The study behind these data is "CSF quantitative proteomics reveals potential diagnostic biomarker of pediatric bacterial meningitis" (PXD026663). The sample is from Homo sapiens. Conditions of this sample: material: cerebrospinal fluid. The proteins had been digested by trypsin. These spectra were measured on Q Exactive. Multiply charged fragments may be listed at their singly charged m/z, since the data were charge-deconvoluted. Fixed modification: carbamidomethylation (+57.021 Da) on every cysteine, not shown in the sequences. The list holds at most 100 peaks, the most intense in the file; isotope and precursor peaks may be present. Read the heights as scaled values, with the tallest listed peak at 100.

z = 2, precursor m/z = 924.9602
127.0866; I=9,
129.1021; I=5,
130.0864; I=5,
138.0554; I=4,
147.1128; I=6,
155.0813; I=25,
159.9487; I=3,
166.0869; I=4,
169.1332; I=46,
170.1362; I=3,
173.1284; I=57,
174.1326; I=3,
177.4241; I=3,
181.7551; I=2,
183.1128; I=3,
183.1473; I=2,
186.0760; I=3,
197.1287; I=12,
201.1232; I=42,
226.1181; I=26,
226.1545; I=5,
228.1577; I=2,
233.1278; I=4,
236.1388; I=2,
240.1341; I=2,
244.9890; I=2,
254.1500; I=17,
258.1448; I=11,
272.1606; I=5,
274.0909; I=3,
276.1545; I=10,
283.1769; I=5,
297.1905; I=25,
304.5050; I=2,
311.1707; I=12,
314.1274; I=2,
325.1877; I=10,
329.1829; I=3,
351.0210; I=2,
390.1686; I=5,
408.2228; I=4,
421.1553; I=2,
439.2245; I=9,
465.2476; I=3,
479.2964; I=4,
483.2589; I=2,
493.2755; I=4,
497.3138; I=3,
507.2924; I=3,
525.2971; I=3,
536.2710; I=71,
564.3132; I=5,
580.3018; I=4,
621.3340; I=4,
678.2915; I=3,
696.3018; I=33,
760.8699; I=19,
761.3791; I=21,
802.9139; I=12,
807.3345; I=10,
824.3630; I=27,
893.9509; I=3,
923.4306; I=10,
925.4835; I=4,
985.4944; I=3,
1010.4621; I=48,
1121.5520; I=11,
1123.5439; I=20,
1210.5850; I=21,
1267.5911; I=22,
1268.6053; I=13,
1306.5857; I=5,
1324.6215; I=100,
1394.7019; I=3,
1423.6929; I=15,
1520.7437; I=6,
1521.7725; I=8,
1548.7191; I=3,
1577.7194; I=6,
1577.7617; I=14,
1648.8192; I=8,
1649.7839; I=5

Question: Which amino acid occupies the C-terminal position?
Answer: K (lysine).

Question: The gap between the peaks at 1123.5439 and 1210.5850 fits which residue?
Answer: The spacing of 87.0411 matches serine (S), whose residue mass is 87.0320.

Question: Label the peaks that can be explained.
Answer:
y1	147.1128
y2	276.1545
y3	439.2245
y4	536.2710
y5	696.3018
y6	824.3630
y8	1010.4621
y9	1123.5439
y10	1210.5850
y11	1267.5911
y12	1324.6215
y13	1423.6929
y14	1520.7437
y14^2	760.8699
y15	1577.7617
y16	1648.8192
b2	201.1232
b3	272.1606
b4	329.1829
b6	525.2971
y1-H2O	129.1021
y1-NH3	130.0864
y2-H2O	258.1448
y5-H2O	678.2915
y6-NH3	807.3345
b2-H2O	183.1128
b3-H2O	254.1500
b4-H2O	311.1707
b5-H2O	408.2228
b6-H2O	507.2924
b7-H2O	564.3132
b8-H2O	621.3340
a2	173.1284
int(GP-CO)	127.0866
int(GP)	155.0813
int(PV-CO)	169.1332
int(PV)	197.1287
int(AGP)	226.1181
int(VAGP)	325.1877
int(PYE)	390.1686
int(CPY)	421.1553
int(PV-CO) 13C	170.1362
a2 13C	174.1326
y11 13C	1268.6053

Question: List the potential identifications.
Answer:
  TVAGPVGGSLSVQCPYEK: confident

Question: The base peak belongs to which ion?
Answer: For m/z 1324.6215, the assignment is y12: the last 12 residues (GGSLSVQCPYEK), charge 1+.